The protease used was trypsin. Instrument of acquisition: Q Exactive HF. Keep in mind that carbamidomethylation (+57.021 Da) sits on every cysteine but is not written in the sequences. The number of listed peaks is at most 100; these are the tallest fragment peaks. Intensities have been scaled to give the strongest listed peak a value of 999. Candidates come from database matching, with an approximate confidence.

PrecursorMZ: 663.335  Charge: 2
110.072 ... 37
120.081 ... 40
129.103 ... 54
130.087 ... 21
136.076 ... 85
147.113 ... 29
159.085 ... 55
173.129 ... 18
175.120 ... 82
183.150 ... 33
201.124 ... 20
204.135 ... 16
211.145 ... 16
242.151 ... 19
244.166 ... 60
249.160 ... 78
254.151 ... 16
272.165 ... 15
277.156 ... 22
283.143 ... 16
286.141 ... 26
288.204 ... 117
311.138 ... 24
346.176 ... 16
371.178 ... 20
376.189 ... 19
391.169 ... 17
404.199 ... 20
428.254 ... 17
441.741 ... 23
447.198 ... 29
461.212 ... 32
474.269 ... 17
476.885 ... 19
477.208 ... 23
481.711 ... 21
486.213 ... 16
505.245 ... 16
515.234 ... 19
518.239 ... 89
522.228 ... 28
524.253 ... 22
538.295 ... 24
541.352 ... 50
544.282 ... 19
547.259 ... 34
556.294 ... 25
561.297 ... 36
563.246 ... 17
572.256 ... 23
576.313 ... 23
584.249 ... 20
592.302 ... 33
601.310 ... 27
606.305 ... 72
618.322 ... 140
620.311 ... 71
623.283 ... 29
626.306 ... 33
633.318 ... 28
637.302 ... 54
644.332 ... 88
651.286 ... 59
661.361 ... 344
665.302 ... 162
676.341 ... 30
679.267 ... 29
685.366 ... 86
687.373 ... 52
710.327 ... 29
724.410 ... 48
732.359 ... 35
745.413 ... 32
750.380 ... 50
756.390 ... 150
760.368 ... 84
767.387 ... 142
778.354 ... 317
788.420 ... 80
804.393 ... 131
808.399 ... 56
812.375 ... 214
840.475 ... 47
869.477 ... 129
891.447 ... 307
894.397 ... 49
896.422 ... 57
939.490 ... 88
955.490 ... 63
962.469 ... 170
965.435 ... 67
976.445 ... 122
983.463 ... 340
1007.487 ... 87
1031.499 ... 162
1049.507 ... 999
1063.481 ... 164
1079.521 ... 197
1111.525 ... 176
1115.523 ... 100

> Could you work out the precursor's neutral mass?
Evaluating 2 × (m/z − 1.00728) gives 1324.655 Da.

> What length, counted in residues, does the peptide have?
Number of residues: 12.

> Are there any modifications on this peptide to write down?
None.

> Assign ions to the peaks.
y10 1049.507 | y7 778.354 | y8 891.447 | y9 962.469 | y10-H2O 1031.499 | y6 618.322 | imm(Y) 136.076 | y1 175.120 | a2 249.160 | y5 561.297 | b2 277.156 | y4 474.269 | b3-H2O 346.176

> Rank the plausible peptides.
{"YISALCGSLGER": "very high, 99%"}